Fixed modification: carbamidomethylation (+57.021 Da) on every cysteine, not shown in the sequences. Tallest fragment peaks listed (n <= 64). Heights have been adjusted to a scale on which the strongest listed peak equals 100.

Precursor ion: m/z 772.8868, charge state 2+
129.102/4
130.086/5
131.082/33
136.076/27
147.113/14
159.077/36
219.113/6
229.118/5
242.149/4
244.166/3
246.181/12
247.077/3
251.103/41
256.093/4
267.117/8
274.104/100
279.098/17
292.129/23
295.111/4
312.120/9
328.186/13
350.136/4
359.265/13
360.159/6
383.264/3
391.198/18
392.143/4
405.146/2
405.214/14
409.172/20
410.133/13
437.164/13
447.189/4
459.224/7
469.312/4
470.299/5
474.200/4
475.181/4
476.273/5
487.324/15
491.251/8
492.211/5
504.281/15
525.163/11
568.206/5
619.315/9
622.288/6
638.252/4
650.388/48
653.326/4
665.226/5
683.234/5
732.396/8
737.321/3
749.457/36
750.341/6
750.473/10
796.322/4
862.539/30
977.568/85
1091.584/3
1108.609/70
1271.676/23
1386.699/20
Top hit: SADYMDIVYQIVK (near certain, 99%)
PTMs: none | Monoisotopic mass: 1543.7592 Da | Matched intensity: 87% | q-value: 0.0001 | Stretches of unproven order: S1-A2
Annotated peaks: 147.113 -> y1 | 246.181 -> y2 | 359.265 -> y3 | 487.324 -> y4 | 650.388 -> y5 | 749.457 -> y6 | 862.539 -> y7 | 977.568 -> y8 | 1108.609 -> y9 | 1271.676 -> y10 | 1386.699 -> y11 | 159.077 -> b2 | 274.104 -> b3 | 437.164 -> b4 | 568.206 -> b5 | 683.234 -> b6 | 796.322 -> b7 | 129.102 -> y1-H2O | 130.086 -> y1-NH3 | 469.312 -> y4-H2O | 470.299 -> y4-NH3 | 1091.584 -> y9-NH3 | 256.093 -> b3-H2O | 665.226 -> b6-H2O | 131.082 -> a2 | 409.172 -> a4 | 229.118 -> int(DI) | 242.149 -> int(QI) | 247.077 -> int(MD) | 251.103 -> int(DY-CO) | 267.117 -> int(YM-CO) | 279.098 -> int(DY) | 292.129 -> int(YQ) | 295.111 -> int(YM) | 328.186 -> int(DIV) | 350.136 -> int(ADY) | 360.159 -> int(MDI) | 391.198 -> int(VYQ) | 405.214 -> int(YQI) | 491.251 -> int(DIVY) | 504.281 -> int(IVYQ) | 525.163 -> int(DYMD) | 136.076 -> Imm-Y

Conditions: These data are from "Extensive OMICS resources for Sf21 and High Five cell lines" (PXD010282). Species in the dataset: Spodoptera frugiperda and Trichoplusia ni. Sample details: strain: High Five; material: cells; extract: tryptic peptides, high pH reversed-phase prefractionated; method: MaxQuant Andromeda peak list, HCD FTMS. Peptides were generated by digestion with trypsin. Charge deconvolution was applied to those fragments whose charge was readable.